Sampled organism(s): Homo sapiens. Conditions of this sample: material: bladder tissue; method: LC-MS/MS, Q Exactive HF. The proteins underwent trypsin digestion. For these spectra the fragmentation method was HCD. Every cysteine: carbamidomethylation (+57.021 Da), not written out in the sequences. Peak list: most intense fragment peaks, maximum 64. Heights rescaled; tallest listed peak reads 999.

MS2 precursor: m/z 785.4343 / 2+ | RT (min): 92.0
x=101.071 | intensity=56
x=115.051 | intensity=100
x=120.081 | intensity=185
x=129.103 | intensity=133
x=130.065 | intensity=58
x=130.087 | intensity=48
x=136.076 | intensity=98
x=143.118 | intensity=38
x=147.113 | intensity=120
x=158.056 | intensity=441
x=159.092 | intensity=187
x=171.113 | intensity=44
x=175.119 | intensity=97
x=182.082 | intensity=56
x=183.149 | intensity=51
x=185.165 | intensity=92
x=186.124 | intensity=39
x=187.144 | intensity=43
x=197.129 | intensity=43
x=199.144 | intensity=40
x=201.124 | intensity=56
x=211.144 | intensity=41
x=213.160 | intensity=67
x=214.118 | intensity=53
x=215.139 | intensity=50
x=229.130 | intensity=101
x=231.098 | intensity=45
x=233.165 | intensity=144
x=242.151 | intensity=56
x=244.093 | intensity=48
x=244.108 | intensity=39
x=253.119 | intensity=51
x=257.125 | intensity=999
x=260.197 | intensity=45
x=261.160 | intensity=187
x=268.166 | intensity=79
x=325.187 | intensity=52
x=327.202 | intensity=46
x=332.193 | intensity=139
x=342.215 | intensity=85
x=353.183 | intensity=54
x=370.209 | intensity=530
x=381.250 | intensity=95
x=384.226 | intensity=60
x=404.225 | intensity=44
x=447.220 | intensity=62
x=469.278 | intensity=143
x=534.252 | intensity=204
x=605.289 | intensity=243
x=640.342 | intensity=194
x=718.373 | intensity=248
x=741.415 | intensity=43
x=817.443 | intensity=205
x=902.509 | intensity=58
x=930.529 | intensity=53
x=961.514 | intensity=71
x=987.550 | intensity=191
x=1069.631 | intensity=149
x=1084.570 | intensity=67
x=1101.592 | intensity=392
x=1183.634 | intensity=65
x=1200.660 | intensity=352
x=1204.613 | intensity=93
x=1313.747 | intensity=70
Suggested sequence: (carb)-NVIVNGLVLASDGQK
Confidence: 99%
Other possibilities: -
Molecular formula: C67H116N20O23
Protein match: Isoleucine--tRNA ligase, cytoplasmic (IARS1, P41252)
Position in protein: 586-600
Residues whose order the peaks leave open: G13-Q14
Fragment assignments:
x=101.071 | intensity=56 | label=Imm-Q
x=115.051 | intensity=100 | label=unassigned
x=120.081 | intensity=185 | label=unassigned
x=129.103 | intensity=133 | label=y1-H2O
x=130.065 | intensity=58 | label=unassigned
x=130.087 | intensity=48 | label=y1-NH3
x=136.076 | intensity=98 | label=unassigned
x=143.118 | intensity=38 | label=int(GL-CO)
x=147.113 | intensity=120 | label=y1
x=158.056 | intensity=441 | label=b1
x=159.092 | intensity=187 | label=unassigned
x=171.113 | intensity=44 | label=int(GL)
x=175.119 | intensity=97 | label=unassigned
x=182.082 | intensity=56 | label=unassigned
x=183.149 | intensity=51 | label=unassigned
x=185.165 | intensity=92 | label=int(VI-CO)
x=186.124 | intensity=39 | label=int(VN-CO)
x=187.144 | intensity=43 | label=unassigned
x=197.129 | intensity=43 | label=unassigned
x=199.144 | intensity=40 | label=unassigned
x=201.124 | intensity=56 | label=unassigned
x=211.144 | intensity=41 | label=unassigned
x=213.160 | intensity=67 | label=int(VI)
x=214.118 | intensity=53 | label=int(VN)
x=215.139 | intensity=50 | label=unassigned
x=229.130 | intensity=101 | label=a2
x=231.098 | intensity=45 | label=unassigned
x=233.165 | intensity=144 | label=unassigned
x=242.151 | intensity=56 | label=unassigned
x=244.093 | intensity=48 | label=unassigned
x=244.108 | intensity=39 | label=unassigned
x=253.119 | intensity=51 | label=unassigned
x=257.125 | intensity=999 | label=b2
x=260.197 | intensity=45 | label=unassigned
x=261.160 | intensity=187 | label=unassigned
x=268.166 | intensity=79 | label=unassigned
x=325.187 | intensity=52 | label=unassigned
x=327.202 | intensity=46 | label=int(IVN)
x=332.193 | intensity=139 | label=y3
x=342.215 | intensity=85 | label=a3
x=353.183 | intensity=54 | label=b3-NH3
x=370.209 | intensity=530 | label=b3
x=381.250 | intensity=95 | label=unassigned
x=384.226 | intensity=60 | label=int(IVNG)
x=404.225 | intensity=44 | label=unassigned
x=447.220 | intensity=62 | label=y4
x=469.278 | intensity=143 | label=b4
x=534.252 | intensity=204 | label=y5
x=605.289 | intensity=243 | label=y6
x=640.342 | intensity=194 | label=b6
x=718.373 | intensity=248 | label=y7
x=741.415 | intensity=43 | label=unassigned
x=817.443 | intensity=205 | label=y8
x=902.509 | intensity=58 | label=unassigned
x=930.529 | intensity=53 | label=y9
x=961.514 | intensity=71 | label=unassigned
x=987.550 | intensity=191 | label=y10
x=1069.631 | intensity=149 | label=unassigned
x=1084.570 | intensity=67 | label=y11-NH3
x=1101.592 | intensity=392 | label=y11
x=1183.634 | intensity=65 | label=y12-NH3
x=1200.660 | intensity=352 | label=y12
x=1204.613 | intensity=93 | label=unassigned
x=1313.747 | intensity=70 | label=y13